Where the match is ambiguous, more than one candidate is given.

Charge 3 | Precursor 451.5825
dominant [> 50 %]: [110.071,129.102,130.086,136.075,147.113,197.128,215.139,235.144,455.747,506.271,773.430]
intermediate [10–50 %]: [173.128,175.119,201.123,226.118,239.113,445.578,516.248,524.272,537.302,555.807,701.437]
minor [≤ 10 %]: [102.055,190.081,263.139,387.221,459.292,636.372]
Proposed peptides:
1) ELVTHHVGGYLK 0.99
Modifications: none
Calculated mass: 1351.7248 Da
Explained intensity: 77%
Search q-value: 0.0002
Source protein: UPF0313 protein PP_4872 (PP_4872, Q88DF3)
Position in protein: 509-520
Taxon: Pseudomonas putida
Observed mass: 1351.726 Da
Peaks accounted for: 147.11 y1, 537.30 y5, 636.37 y6, 773.43 y7, 387.22 y7^2, 455.75 y8^2, 506.27 y9^2, 555.81 y10^2, 129.10 y1-H2O, 130.09 y1-NH3, 102.06 a1, 215.14 a2, 445.58 p-H2O^3, 173.13 int(VT-CO), 201.12 int(VT), 239.11 int(TH), 110.07 Imm-H, 136.08 Imm-Y

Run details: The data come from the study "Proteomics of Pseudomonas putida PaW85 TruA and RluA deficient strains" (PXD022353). The specimen is from Pseudomonas putida KT2440. Experimental condition: strain: PaW85 (KT2440 isogenic); material: whole cells; genotype: wild type; medium: M9 glucose + casamino acids; time: mid-log phase. The sample was digested using trypsin. MS used: LTQ Orbitrap XL.